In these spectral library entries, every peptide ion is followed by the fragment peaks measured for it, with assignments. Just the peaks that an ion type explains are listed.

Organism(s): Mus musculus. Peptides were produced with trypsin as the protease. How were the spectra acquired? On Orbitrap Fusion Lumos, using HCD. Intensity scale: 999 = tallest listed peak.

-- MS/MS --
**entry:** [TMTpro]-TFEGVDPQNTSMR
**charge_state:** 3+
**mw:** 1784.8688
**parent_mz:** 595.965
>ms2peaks
102.055	66 = Imm-E
120.081	68 = Imm-F
157.097	62 = int. GV
175.119	110 = y1
226.119	128 = int. PQ
305.215	95 = cleaved tag
393.192	80 = y3
406.263	253 = b1
408.688	106 = y7-NH3++
417.201	235 = y7++
494.240	101 = y4
525.336	54 = a2
553.332	296 = b2
591.257	55 = y5-NH3
608.283	367 = y5
654.379	59 = a3
682.375	278 = b3
719.316	148 = y6-NH3
736.343	251 = y6
739.396	757 = b4
810.471	81 = a5
816.372	72 = y7-NH3
833.396	999 = y7
838.465	83 = b5
948.422	127 = y8
953.492	211 = b6
Probability correct: 0.99

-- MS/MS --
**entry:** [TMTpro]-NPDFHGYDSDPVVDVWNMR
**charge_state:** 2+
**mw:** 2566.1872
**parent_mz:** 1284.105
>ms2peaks
110.071	95 = Imm-H
175.119	138 = y1
305.215	148 = cleaved tag
306.160	64 = y2
391.262	143 = a1
411.225	132 = int. DPVV
419.258	712 = b1
606.280	60 = y4
631.338	503 = b3
688.327	59 = y5-NH3
705.351	890 = y5
726.820	75 = b10++
750.412	87 = a4
778.407	149 = b4
820.378	114 = y6
915.471	97 = b5
972.487	61 = b6
1098.538	70 = y9-NH3
1115.567	999 = y9
1317.627	97 = y11
Probability correct: 0.99

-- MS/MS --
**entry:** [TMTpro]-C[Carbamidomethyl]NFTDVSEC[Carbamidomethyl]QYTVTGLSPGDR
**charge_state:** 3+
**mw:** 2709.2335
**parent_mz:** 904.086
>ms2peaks
120.081	156 = Imm-F
136.076	109 = Imm-Y
175.119	410 = y1
217.082	150 = int. TD
289.097	315 = int. C[Carbamidomethyl]Q
305.215	102 = cleaved tag
427.194	289 = y4-NH3
444.220	631 = y4
465.246	175 = b1
531.253	530 = y5
579.288	320 = b2
698.362	99 = a3
701.358	493 = y7
726.357	290 = b3
802.407	614 = y8
827.407	215 = b4
901.475	284 = y9
942.432	999 = b5
1002.522	426 = y10
1041.500	477 = b6
1128.529	207 = b7
1165.585	203 = y11
1239.562	125 = b8-H2O
1257.574	230 = b8
Probability correct: 0.99

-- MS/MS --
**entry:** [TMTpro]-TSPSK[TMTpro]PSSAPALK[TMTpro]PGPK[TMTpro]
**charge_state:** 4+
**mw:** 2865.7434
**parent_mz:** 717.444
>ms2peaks
305.215	193 = cleaved tag
406.263	95 = b1
451.321	46 = y1
493.295	98 = b2
548.374	174 = y2
555.345	245 = b5++
567.879	87 = y5++
605.395	127 = y3
677.377	44 = b4
690.903	82 = b8++
702.448	999 = y4
708.466	107 = y8++
714.485	92 = int. PALK[TMTpro]
722.443	180 = b13+++
726.423	167 = b9++
810.467	69 = b11++
867.009	52 = b12++
879.543	93 = y12++
1083.159	39 = b13++
1109.683	71 = b5
Probability correct: 0.99

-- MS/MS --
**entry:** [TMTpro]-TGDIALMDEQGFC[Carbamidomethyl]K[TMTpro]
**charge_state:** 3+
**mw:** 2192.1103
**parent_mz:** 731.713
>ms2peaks
104.053	90 = Imm-M
120.081	141 = Imm-F
245.077	94 = int. DE
247.075	92 = int. MD
305.214	103 = cleaved tag
306.179	58 = y2++
451.320	388 = y1
578.311	425 = b3
611.351	505 = y2
691.395	400 = b4
758.420	142 = y3
762.432	999 = b5
815.441	404 = y4
847.521	54 = a6
875.516	503 = b6
926.476	80 = y5-NH3
943.497	56 = y5
1006.554	134 = b7
1121.584	117 = b8
1250.625	74 = b9
Probability correct: 0.99